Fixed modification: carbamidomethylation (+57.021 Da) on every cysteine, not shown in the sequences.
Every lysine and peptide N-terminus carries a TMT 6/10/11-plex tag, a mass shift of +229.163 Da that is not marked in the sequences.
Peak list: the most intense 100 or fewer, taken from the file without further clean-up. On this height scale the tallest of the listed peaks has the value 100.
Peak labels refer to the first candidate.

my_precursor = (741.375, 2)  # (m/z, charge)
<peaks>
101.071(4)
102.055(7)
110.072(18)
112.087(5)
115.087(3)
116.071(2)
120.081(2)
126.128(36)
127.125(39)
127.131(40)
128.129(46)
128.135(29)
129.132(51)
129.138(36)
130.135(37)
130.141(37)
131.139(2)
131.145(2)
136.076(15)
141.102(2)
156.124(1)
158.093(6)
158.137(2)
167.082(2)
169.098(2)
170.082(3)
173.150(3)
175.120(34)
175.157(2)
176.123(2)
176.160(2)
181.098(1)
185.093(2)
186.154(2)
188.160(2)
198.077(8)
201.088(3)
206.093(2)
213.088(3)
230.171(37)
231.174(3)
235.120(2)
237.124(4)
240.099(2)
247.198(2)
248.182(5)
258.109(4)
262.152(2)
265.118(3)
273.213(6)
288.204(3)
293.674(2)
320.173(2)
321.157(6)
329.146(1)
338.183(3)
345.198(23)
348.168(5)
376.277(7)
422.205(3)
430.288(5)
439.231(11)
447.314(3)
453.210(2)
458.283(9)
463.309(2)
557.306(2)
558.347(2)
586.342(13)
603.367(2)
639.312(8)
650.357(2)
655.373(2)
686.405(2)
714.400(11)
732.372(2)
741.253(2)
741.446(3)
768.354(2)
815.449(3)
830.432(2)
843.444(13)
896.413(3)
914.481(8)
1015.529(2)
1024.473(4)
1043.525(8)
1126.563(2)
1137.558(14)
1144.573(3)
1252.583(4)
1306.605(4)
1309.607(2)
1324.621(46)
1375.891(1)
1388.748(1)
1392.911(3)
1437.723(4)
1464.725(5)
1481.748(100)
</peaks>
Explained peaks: 175.120 (y1); 338.183 (y2); 439.231 (y3); 639.312 (y5); 768.354 (y6); 896.413 (y7); 1024.473 (y8); 1137.558 (y9); 345.198 (b1); 458.283 (b2); 586.342 (b3); 714.400 (b4); 843.444 (b5); 914.481 (b6); 1043.525 (b7); 1144.573 (b8); 158.093 (y1-NH3); 320.173 (y2-H2O); 321.157 (y2-NH3); 422.205 (y3-NH3); 1126.563 (b8-H2O); 430.288 (a2); 558.347 (a3); 686.405 (a4); 815.449 (a5); 1015.529 (a7); 732.372 (prec-H2O++); 1481.748 (prec); 329.146 (QEA internal); 101.071 (immonium Q); 102.055 (immonium E); 112.087 (immonium R-NH3); 136.076 (immonium Y); 230.171 (cleaved tag); 126.128 (tag reporter); 127.125 (tag reporter); 127.131 (tag reporter); 128.129 (tag reporter); 128.135 (tag reporter); 129.132 (tag reporter); 129.138 (tag reporter); 130.135 (tag reporter); 130.141 (tag reporter); 131.139 (tag reporter); 131.145 (tag reporter); 176.123 (y1 isotope); 231.174 (cleaved tag isotope)
What it could be: {"DLQQEAETYR": 0.99}
Molecular formula: C60[13C]4H101N16[15N]O23
Calculated mass: 1480.7361 Da
Explained intensity: 78%
Bond coverage: 9 of 9
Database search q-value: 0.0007
Protein's organism: Homo sapiens
Residues the ladder does not order: none

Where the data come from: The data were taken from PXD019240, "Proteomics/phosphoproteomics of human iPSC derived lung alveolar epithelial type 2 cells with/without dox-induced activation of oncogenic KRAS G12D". Origin (species): Homo sapiens. The sample: strain: iPSC line with NKX2-1 GFP and SFTPC tdTomato reporters; material: iPSC-derived alveolar epithelial type 2 cells; genotype: doxycycline-inducible KRAS G12D in AAVS1; extract: whole proteome; tmt mix: doxycycline vs vehicle. The proteins were cleaved with trypsin. The spectra were recorded on Q Exactive HF-X. Fragment peaks have been charge-reduced to 1+ wherever their charge could be determined.